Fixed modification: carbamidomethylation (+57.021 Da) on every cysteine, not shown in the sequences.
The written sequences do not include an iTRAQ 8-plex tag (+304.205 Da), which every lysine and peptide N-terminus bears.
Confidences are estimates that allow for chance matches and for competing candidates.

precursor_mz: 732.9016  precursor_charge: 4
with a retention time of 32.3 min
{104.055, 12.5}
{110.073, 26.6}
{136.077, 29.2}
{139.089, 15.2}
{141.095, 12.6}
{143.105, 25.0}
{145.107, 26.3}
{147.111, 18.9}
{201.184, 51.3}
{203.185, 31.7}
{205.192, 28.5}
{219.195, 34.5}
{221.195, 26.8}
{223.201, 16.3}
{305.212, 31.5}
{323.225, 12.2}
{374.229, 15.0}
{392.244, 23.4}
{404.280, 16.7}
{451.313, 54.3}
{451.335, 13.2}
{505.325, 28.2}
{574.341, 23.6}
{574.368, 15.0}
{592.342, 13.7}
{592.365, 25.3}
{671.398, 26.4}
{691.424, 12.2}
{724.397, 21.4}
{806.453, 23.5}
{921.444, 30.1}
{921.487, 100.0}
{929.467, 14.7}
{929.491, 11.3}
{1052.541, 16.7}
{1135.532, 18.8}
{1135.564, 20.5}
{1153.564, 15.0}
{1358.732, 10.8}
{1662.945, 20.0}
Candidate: SLSVDDMTLSTLKEEGYK (almost certain, 99%)
Molecular formula: C107[13C]21H214N29[15N]3O42S
Calculated mass: 2927.5930 Da
Matched intensity: 49%
Cleavages seen: 12 of 17
From protein: Dihydropyrimidine dehydrogenase [NADP(+)] (DPYD, A0ABI7YEE6)
Protein positions: 260-277
Species: Felis catus
Residues the ladder does not order: S10-K13, G16-Y17
Ion assignments: Imm-M = 104.055, Imm-Y = 136.077, tag ion = 305.212, b1 = 392.244, y1 = 451.313, b2 = 505.325, b3-H2O = 574.341, b3 = 592.365, y3 = 671.398, b4 = 691.424, b5 = 806.453, b6 = 921.487, y5 = 929.491, b7 = 1052.541, b8-H2O = 1135.564, b8 = 1153.564, y9 = 1662.945

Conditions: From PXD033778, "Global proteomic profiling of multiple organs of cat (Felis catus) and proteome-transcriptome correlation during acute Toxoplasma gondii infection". The specimen is from Felis catus. Proteins were proteolysed with trypsin. Instrument | TripleTOF 5600.